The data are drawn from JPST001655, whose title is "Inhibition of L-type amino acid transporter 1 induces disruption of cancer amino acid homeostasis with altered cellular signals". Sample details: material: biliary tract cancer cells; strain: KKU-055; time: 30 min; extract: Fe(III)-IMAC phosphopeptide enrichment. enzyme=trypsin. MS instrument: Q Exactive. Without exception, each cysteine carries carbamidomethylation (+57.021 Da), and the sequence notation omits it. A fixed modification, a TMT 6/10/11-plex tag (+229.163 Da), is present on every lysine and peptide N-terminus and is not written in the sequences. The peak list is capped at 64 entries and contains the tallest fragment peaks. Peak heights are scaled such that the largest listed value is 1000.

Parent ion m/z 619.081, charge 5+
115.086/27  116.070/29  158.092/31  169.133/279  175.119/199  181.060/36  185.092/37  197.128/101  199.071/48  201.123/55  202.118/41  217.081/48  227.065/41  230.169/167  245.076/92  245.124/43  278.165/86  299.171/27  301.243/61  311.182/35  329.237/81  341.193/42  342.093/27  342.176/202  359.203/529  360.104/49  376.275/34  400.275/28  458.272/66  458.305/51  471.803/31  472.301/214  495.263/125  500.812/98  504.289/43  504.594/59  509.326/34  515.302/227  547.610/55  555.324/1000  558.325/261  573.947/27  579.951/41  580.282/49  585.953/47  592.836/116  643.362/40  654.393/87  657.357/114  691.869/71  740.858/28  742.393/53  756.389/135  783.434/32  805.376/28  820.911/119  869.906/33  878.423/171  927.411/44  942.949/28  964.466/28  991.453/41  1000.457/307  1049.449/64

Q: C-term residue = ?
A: Arginine [R].

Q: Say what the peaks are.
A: 175.119 (y1); 359.203 (y3); 458.272 (y4); 555.324 (y5); 278.165 (y5^2+); 654.393 (y6); 783.434 (y7); 329.237 (b1); 400.275 (b2); 515.302 (b3); 472.301 (b5^2+); 500.812 (b6^2+); 558.325 (b7^2+); 158.092 (y1-NH3); 245.124 (y2-NH3); 341.193 (y3-H2O); 342.176 (y3-NH3); 592.836 (b8-H3PO4^2+); 657.357 (b9-H3PO4^2+); 740.858 (b10-H3PO4^2+); 805.376 (b11-H3PO4^2+); 869.906 (b12-H3PO4^2+); 927.411 (b13-H3PO4^2+); 1049.449 (b15-H3PO4^2+); 301.243 (a1); 169.133 (int VP-CO); 185.092 (int PS); 197.128 (int VP); 217.081 (int ED-CO); 227.065 (int ED-H2O); 245.076 (int ED); 342.093 (int DED-H2O); 360.104 (int DED); 230.169 (tag ion)

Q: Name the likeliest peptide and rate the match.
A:
  VADAKGDS[+79.9663]ES[+79.9663]EEDEDLEVPVPSR (0.99)

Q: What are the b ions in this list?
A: b1, b2, b3, b5, b6 and b7.

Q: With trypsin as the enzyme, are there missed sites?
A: 1 skipped, after K5.

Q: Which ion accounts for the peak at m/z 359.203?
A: m/z 359.203, ion y3, the last 3 residues (PSR), charge 1+.

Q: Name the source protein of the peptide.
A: cAMP-dependent protein kinase type II-alpha regulatory subunit (PRKAR2A, P13861), residues 71 to 93.